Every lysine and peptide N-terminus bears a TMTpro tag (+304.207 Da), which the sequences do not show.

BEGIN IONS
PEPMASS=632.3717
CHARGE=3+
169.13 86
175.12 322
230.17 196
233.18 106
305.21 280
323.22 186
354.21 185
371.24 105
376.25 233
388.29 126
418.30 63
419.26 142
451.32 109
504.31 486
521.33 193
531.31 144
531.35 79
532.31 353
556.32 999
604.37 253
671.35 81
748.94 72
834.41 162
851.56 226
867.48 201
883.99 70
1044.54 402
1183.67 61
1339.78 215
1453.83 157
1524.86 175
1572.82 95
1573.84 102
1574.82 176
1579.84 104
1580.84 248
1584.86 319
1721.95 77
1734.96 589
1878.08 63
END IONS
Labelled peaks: 556.32 is y6 | 1044.54 is y10 | 175.12 is y1 | 305.21 is cleaved tag | 604.37 is b5-NH3++ | 851.56 is b2 | 1339.78 is b6 | 354.21 is y3-NH3 | 1524.86 is b9 | 834.41 is y8 | 1453.83 is b8 | 419.26 is b1 | 371.24 is y3 | 671.35 is y7 | 531.35 is b4++
Likeliest peptide: NKPIYDGGAPVR (very strong)
Molecular formula: C73[13C]14H141N19[15N]4O23
Precursor error: +0.6 ppm
Share of listed intensity explained: 46%
Bonds covered: 8 of 11
Organism: Mus musculus
Neutral mass: 1894.093 Da
Peptide ends: one end was not made by the enzyme
Residues whose order the peaks leave open: P3-I4, P10-V11

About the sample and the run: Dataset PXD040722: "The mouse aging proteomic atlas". Species: Mus musculus. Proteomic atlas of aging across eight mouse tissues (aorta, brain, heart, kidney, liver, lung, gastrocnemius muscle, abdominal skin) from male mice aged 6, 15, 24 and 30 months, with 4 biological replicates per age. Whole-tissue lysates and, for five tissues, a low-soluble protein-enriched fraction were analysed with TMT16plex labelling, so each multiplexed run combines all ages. enzyme=trypsin. Tandem mass spectra were obtained on Orbitrap Fusion Lumos.